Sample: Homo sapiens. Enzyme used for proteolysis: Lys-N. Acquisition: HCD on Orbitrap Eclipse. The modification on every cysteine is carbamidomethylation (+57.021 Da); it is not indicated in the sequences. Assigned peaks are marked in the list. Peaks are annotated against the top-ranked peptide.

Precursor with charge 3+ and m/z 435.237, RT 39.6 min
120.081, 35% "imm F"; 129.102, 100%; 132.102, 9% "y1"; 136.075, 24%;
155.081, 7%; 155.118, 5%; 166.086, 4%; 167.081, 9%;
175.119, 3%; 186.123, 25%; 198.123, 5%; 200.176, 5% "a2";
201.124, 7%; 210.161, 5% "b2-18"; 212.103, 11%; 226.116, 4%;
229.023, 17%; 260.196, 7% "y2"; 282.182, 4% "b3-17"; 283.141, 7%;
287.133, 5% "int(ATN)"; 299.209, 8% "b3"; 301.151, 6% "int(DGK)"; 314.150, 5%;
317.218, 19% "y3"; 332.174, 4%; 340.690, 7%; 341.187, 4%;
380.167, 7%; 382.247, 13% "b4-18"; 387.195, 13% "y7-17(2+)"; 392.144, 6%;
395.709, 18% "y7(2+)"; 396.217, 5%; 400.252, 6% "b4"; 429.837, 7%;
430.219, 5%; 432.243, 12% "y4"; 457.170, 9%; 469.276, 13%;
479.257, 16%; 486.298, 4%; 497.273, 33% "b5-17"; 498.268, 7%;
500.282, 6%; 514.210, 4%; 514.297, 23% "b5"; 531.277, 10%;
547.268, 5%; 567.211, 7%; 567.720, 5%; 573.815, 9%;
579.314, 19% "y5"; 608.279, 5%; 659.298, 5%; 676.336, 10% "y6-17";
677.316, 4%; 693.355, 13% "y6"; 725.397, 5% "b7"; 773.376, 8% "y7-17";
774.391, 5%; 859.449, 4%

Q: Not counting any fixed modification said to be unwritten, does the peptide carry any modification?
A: No, nothing to report.

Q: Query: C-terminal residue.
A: Leucine or isoleucine, symbol L/I.

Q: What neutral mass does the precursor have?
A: Applying (m/z − 1.00728) × 3 yields 1302.689 Da.

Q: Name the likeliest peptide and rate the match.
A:
1. KVATNPNFDGKL (confident, 99%)

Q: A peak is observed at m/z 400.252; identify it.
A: m/z 400.252 = b4; the first 4 residues (KVAT), charge 1+.

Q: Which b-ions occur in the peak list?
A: b3, b4, b5 and b7.

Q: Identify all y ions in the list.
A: y1, y2, y3, y4, y5, y6 and y7.

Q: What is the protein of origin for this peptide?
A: Atlastin-1 (ATL1, Q8WXF7), residues 275 to 286.